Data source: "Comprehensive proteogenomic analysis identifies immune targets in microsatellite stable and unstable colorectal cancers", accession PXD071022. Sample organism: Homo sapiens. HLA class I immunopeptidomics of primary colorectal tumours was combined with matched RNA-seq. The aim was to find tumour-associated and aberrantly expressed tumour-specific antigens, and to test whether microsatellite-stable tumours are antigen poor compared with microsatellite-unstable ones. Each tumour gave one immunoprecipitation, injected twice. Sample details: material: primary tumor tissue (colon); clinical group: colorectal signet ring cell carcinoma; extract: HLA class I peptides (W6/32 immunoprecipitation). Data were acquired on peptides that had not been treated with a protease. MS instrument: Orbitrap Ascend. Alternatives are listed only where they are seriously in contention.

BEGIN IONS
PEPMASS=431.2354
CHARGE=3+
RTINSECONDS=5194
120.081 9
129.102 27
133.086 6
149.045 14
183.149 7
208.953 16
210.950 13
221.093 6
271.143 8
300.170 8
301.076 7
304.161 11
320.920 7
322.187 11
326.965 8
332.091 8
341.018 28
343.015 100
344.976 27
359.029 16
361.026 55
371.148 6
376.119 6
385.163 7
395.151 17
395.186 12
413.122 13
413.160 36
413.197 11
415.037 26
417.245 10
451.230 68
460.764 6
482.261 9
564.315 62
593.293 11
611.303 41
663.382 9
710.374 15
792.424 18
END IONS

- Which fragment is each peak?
  y3 (451.230) | y4 (564.315) | b5-H2O (611.303) | y6 (792.424) | b6-H2O (710.374) | y2 (322.187) | imm. F (120.081) | y5 (663.382) | b4-H2O (482.261) | y7^2+ (460.764)

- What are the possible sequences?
  EELKEVIERF (near certain, 99%)

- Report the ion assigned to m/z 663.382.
  m/z 663.382 represents y5, namely the last 5 residues (VIERF), charge 1+.

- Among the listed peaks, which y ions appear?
  y2, y3, y4, y5, y6 and y7.